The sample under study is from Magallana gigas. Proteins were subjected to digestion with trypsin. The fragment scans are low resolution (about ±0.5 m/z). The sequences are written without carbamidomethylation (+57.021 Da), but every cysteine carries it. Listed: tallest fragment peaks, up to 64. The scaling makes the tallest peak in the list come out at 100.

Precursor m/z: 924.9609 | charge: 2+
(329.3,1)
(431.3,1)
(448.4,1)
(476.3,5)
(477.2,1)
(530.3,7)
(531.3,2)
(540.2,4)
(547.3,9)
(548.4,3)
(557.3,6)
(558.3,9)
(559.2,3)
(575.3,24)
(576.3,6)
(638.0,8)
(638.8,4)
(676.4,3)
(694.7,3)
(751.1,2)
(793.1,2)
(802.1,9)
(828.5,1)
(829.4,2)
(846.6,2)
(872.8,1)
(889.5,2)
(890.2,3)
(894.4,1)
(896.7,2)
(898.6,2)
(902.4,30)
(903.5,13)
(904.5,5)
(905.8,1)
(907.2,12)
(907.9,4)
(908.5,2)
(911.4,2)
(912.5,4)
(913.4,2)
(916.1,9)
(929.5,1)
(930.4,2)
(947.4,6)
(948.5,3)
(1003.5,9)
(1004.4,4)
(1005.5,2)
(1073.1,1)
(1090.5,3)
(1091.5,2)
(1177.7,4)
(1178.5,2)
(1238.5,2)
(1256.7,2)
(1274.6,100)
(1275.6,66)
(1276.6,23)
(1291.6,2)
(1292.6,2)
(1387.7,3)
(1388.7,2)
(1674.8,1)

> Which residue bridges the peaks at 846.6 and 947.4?
The interval measures 100.8 and matches threonine (T), residue mass 101.0.

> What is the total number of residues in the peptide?
16 amino acid residues.

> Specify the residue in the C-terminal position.
Arginine, written R.

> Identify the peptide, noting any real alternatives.
VFTNLPSSTPEECIVR
Estimated confidence: 99%
Close rivals: none close

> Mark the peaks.
y4-17: 530.3
y4-17 isotope: 531.3
y4: 547.3
y4 isotope: 548.4
b5-18: 557.3
b5-17: 558.3
b5-17 isotope: 559.2
b5: 575.3
b5 isotope: 576.3
y11^2: 638.0
y5: 676.4
y14^2: 802.1
b8: 846.6
y7: 902.4
y7 isotope: 903.5
prec-18^2: 916.1
b9-18: 929.5
b9: 947.4
b9 isotope: 948.5
y8: 1003.5
y8 isotope: 1004.4
y9: 1090.5
y9 isotope: 1091.5
y10: 1177.7
y10 isotope: 1178.5
y11: 1274.6
y11 isotope: 1275.6
y12: 1387.7
y12 isotope: 1388.7
b15: 1674.8

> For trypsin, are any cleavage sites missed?
No missed sites.

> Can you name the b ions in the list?
b5, b8, b9 and b15.